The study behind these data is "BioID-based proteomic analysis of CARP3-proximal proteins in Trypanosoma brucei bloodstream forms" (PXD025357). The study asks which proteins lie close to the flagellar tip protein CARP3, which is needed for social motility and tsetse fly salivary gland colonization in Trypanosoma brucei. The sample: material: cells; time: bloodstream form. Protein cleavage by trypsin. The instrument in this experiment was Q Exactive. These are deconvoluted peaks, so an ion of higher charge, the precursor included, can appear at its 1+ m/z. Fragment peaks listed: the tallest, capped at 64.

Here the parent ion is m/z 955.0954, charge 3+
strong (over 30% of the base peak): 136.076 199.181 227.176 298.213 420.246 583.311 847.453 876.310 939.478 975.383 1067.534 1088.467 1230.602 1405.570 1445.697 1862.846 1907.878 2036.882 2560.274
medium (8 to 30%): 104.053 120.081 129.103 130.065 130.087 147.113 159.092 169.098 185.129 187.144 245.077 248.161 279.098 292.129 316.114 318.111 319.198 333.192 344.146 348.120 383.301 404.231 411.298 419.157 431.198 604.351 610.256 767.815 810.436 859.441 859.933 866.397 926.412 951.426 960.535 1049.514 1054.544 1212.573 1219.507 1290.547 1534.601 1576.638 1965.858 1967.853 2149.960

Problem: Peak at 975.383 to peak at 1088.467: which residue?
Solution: A gap of 113.084 fits leucine or isoleucine (L/I), residue mass 113.084.

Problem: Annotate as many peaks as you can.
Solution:
- 147.113: y1
- 248.161: y2
- 319.198: y3
- 420.246: y4
- 583.311: y5
- 810.436: y7
- 939.478: y8
- 1067.534: y9
- 1230.602: y10
- 876.310: b7
- 975.383: b8
- 1088.467: b9
- 1219.507: b10
- 610.256: b10(2+)
- 1290.547: b11
- 1405.570: b12
- 1534.601: b13
- 767.815: b13(2+)
- 129.103: y1-H2O
- 130.087: y1-NH3
- 245.077: DE internal
- 292.129: YQ internal
- 316.114: ADE internal
- 318.111: MAD internal
- 344.146: DEV internal
- 431.198: LMAD internal
- 104.053: immonium M
- 120.081: immonium F
- 136.076: immonium Y

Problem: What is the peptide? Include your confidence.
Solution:
  FC(cam)C(cam)DHGVVLMADEVYQENIYTATK, probability 0.99

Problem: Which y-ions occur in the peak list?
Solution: y1, y2, y3, y4, y5, y7, y8, y9 and y10.

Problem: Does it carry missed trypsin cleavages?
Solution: No.